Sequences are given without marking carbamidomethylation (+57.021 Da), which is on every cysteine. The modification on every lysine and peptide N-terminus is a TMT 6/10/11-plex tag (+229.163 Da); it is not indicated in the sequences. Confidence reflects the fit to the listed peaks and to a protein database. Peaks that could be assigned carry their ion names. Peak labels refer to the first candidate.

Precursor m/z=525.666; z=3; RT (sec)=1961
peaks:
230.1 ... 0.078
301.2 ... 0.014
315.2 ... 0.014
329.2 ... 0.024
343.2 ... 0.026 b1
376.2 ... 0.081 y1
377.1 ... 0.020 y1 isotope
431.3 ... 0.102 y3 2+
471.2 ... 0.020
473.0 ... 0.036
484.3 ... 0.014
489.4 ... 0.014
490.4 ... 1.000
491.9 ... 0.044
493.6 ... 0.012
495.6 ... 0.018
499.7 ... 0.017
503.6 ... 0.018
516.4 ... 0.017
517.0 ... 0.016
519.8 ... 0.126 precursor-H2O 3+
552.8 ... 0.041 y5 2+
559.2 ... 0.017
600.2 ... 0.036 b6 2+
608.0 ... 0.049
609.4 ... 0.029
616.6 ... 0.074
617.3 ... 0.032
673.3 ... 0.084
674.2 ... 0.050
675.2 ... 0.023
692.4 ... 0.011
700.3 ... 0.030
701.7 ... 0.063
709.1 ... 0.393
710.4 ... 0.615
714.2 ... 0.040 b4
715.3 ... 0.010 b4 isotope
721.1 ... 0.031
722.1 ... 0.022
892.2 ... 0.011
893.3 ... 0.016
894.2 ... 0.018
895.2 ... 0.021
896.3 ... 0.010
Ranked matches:
1) IQNEQKK 0.90
Modified residues: only the fixed ones
Formula: C61[13C]12H126N15[15N]3O19
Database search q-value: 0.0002
Source protein: Microtubule-associated protein 9 (Map9, Q3TRR0)
Protein positions: 455-461
Neutral mass: 1573.976 Da

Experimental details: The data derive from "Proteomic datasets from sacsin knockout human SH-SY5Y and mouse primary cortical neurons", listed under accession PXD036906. This sample is of Mus musculus origin. Digestion enzyme: trypsin. Dissociation method: CID. MS2 resolution: low (0.5 m/z tolerance).